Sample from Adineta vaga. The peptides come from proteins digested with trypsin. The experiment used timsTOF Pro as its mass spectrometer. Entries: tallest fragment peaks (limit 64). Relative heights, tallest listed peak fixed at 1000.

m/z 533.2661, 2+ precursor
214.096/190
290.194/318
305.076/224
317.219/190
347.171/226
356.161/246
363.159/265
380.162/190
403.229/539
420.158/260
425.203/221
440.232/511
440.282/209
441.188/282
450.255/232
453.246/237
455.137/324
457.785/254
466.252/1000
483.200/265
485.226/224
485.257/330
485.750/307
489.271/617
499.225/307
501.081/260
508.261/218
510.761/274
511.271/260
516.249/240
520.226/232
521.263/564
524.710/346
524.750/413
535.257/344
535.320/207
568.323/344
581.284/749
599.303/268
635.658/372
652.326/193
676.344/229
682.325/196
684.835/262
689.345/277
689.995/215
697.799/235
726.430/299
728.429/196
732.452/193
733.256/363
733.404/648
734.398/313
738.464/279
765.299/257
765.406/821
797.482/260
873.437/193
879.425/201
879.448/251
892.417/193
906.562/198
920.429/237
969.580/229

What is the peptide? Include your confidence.
WNLADPHGR
Confidence: 99%

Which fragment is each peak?
440.232 -> y8²⁺; 466.252 -> y4; 485.257 -> b4; 524.750 -> precursor-NH3²⁺; 581.284 -> y5; 652.326 -> y6; 765.406 -> y7; 879.448 -> y8